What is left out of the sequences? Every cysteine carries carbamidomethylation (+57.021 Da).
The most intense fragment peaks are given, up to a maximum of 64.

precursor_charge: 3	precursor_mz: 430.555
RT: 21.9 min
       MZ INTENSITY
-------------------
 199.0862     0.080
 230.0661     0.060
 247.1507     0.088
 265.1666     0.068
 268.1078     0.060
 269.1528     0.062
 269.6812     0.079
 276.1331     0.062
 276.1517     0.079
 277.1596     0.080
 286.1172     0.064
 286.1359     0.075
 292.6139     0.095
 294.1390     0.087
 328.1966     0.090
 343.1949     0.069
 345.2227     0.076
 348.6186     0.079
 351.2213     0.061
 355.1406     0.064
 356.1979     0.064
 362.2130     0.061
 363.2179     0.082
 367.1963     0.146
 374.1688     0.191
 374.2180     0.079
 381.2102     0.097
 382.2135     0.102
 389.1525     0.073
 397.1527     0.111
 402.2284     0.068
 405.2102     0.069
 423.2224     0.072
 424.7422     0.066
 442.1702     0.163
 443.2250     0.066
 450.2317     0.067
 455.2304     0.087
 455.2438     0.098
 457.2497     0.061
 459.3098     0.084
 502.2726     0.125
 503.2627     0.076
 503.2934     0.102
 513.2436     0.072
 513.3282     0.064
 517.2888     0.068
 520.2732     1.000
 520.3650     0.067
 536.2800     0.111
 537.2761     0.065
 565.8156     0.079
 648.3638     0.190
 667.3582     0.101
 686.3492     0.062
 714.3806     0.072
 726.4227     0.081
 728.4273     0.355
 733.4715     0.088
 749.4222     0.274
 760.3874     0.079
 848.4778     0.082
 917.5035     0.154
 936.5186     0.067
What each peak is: y2 +EK = 276.1517, y3 +F = 423.2224, y4 +P = 520.2732, y5 +K = 648.3638, y7 +VT = 848.4778, y7^2 = 424.7422, b3 +CPP = 355.1406, b4 +S = 442.1702, y3-H2O = 405.2102, y8-H2O = 917.5035, int PFE = 374.1688, int PPSV = 381.2102
Plausible peptides:
#1 CPPSVTKPFEK - firm, 99%
PTMs: only the fixed ones
Elemental formula: C58H92N14O17S
Theoretical neutral mass: 1288.6486 Da
Share of listed intensity explained: 33%
Neutral mass: 1288.643 Da
Order not shown by the fragments: C1-P3, V5-T6, E10-K11

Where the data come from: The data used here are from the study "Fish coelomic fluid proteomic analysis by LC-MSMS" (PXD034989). Proteolysis was carried out with trypsin. The spectra were recorded on timsTOF Pro.